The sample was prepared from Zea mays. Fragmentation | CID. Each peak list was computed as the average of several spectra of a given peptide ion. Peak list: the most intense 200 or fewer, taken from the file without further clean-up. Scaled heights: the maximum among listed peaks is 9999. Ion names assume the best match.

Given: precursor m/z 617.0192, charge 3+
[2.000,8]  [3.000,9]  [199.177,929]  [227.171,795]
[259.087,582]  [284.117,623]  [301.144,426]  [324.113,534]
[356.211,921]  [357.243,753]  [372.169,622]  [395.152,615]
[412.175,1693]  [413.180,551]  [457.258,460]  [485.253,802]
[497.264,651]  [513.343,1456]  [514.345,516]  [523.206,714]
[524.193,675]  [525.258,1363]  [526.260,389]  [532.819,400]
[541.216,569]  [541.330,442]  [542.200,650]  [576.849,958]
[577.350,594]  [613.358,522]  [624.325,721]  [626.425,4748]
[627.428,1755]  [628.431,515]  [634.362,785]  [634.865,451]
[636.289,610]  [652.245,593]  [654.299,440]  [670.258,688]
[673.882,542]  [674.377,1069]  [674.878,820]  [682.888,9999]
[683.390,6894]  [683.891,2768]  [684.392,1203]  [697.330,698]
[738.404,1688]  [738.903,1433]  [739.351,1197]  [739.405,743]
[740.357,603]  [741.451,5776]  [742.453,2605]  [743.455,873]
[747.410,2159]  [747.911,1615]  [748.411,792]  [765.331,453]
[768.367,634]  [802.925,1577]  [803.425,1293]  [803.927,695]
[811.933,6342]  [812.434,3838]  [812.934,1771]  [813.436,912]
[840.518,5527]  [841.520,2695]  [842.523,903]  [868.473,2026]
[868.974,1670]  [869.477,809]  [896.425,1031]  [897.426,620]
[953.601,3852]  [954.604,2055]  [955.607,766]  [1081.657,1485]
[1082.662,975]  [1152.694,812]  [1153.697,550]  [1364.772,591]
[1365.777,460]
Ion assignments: 199.177 -> a2; 227.171 -> b2; 259.087 -> EE internal; 284.117 -> PDA internal; 356.211 -> b3; 357.243 -> y3; 372.169 -> LEE internal; 412.175 -> PDAQ internal; 413.180 -> PDAQ internal M+1; 457.258 -> a4; 485.253 -> b4; 513.343 -> y4; 514.345 -> y4 M+1; 525.258 -> PDAQL internal; 526.260 -> PDAQL internal M+1; 532.819 -> y9-17^2+; 541.330 -> y9^2+; 576.849 -> y10^2+; 577.350 -> y10^2+ M+1; 624.325 -> PDAQLV internal; 626.425 -> y5; 627.428 -> y5 M+1; 628.431 -> y5 M+2; 634.362 -> y11^2+; 634.865 -> y11^2+ M+1; 673.882 -> y12-18^2+; 674.377 -> y12-17^2+; 674.878 -> y12-17^2+ M+1; 682.888 -> y12^2+; 683.390 -> y12^2+ M+1; 683.891 -> y12^2+ M+2; 684.392 -> y12^2+ M+3; 697.330 -> b6; 741.451 -> y6; 742.453 -> y6 M+1; 743.455 -> y6 M+2; 747.410 -> y13^2+; 747.911 -> y13^2+ M+1; 748.411 -> y13^2+ M+2; 768.367 -> b7; 802.925 -> y14-18^2+; 803.425 -> y14-18^2+ M+1; 803.927 -> y14-18^2+ M+2; 811.933 -> y14^2+; 812.434 -> y14^2+ M+1; 812.934 -> y14^2+ M+2; 813.436 -> y14^2+ M+3; 840.518 -> y7; 841.520 -> y7 M+1; 842.523 -> y7 M+2; 868.473 -> y15^2+; 868.974 -> y15^2+ M+1; 869.477 -> y15^2+ M+2; 896.425 -> b8; 897.426 -> b8 M+1; 953.601 -> y8; 954.604 -> y8 M+1; 955.607 -> y8 M+2; 1081.657 -> y9; 1082.662 -> y9 M+1; 1152.694 -> y10; 1153.697 -> y10 M+1; 1364.772 -> y12; 1365.777 -> y12 M+1
Match: LLEEPDAQLVDIRPLK
Match confidence: 99%
Elemental formula: C83H141N21O26 | Theoretical neutral mass: 1848.0357 Da | Residues whose order the peaks leave open: P14-K16